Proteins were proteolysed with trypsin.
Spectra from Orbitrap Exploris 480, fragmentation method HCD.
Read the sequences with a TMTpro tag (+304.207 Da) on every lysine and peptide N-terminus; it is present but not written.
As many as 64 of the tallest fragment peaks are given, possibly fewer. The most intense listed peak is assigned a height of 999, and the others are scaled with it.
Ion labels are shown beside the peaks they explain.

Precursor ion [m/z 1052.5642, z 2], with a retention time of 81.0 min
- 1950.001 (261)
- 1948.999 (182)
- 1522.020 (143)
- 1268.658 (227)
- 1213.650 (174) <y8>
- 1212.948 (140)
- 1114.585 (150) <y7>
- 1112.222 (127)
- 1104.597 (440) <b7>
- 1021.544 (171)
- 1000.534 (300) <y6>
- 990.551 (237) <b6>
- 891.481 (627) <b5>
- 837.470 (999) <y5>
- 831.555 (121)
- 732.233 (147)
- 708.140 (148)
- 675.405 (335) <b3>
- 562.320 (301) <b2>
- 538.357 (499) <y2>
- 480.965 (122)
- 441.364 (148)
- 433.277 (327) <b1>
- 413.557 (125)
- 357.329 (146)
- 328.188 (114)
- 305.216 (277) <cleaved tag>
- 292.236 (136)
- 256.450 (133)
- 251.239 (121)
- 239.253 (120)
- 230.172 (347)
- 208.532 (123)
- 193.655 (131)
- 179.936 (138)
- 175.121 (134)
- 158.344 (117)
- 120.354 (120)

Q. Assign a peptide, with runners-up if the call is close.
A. QELTDVNYPSDKS [very high]

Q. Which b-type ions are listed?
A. b1, b2, b3, b5, b6 and b7.

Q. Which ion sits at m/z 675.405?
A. The peak at m/z 675.405 is assigned to b3, which represents the first 3 residues (QEL), charge 1+.

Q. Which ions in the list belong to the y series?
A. y2, y5, y6, y7 and y8.